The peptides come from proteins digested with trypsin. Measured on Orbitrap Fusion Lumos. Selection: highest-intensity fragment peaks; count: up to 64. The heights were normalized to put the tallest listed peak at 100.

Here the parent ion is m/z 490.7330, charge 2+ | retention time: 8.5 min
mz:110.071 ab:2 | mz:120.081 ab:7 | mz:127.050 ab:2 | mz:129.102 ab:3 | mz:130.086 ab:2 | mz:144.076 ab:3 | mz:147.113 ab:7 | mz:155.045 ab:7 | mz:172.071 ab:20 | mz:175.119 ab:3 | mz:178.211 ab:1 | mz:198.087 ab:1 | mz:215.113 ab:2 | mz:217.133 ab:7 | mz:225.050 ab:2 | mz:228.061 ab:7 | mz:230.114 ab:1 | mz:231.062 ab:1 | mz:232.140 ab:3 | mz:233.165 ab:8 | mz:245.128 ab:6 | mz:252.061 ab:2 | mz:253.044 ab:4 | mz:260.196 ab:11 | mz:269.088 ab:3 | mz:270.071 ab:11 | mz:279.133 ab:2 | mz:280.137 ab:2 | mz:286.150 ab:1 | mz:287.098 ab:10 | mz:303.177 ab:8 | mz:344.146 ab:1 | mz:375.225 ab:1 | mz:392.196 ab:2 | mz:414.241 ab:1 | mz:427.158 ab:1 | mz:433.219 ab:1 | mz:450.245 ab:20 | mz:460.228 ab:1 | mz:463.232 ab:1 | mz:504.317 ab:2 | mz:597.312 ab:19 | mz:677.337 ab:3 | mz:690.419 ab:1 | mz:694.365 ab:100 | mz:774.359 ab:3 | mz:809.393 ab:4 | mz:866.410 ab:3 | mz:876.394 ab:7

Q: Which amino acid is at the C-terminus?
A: R, arginine.

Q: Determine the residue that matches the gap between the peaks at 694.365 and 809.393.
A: Between the peaks lies a gap of 115.028, matching aspartate (D), for which the residue mass is 115.027.

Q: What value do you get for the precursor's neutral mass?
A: Mass (neutral) 979.451 Da, computed as (m/z − 1.00728) × 2.

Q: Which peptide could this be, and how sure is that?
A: NGDPFFAGR [secure, 99%]

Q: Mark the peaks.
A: immonium F (120.081); a2 (144.076); b2-17 (155.045); b2 (172.071); y1 (175.119); y2-17 (215.113); internal PF-28 (217.133); y2 (232.140); internal PF (245.128); b3-18 (269.088); b3-17 (270.071); y3-17 (286.150); b3 (287.098); y3 (303.177); internal PFF (392.196); y4-17 (433.219); y4 (450.245); internal PFFA (463.232); y5 (597.312); y6-17 (677.337); y6 (694.365); y7 (809.393); y8 (866.410)

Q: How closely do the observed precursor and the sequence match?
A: The theoretical m/z is 490.7329, which gives an error of +0.3 ppm.

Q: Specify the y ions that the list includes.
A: y1, y2, y3, y4, y5, y6, y7 and y8.